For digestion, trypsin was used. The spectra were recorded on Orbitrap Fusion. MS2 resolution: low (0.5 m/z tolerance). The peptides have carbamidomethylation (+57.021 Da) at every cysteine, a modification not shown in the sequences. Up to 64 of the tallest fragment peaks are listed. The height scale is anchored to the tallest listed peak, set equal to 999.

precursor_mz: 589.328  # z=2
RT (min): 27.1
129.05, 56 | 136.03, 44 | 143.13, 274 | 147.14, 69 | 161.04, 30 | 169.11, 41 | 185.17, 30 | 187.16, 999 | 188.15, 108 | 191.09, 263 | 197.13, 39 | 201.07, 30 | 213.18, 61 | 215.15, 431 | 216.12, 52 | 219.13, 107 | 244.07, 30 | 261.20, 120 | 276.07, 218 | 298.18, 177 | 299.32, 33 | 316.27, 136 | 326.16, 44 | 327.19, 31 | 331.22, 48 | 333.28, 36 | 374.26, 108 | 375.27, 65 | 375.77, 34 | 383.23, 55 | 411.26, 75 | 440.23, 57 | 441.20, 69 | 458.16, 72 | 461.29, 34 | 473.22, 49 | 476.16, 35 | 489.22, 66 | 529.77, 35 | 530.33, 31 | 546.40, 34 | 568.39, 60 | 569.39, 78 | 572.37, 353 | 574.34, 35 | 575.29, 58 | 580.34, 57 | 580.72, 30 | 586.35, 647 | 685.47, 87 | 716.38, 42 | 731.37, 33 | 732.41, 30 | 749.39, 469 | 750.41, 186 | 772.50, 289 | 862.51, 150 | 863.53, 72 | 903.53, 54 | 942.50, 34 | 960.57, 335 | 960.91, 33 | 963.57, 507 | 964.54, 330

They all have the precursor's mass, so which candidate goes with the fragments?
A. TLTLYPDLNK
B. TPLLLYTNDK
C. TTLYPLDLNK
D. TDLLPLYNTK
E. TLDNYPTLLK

Selected: A, TLTLYPDLNK.

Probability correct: 99%
Fragment assignments: {"129.05": "y_1-H2O", "136.03": "immonium Y", "147.14": "y_1", "187.16": "a_2", "197.13": "b_2-H2O", "215.15": "b_2", "244.07": "y_2-NH3", "261.20": "y_2", "298.18": "b_3-H2O", "316.27": "b_3", "374.26": "y_3", "411.26": "b_4-H2O", "489.22": "y_4", "568.39": "y_5-H2O", "569.39": "y_5-NH3", "574.34": "b_5-H2O", "580.34": "p-H2O(2+)", "586.35": "y_5", "731.37": "y_6-H2O", "749.39": "y_6", "750.41": "y_6+i", "862.51": "y_7", "863.53": "y_7+i", "963.57": "y_8", "964.54": "y_8+i"}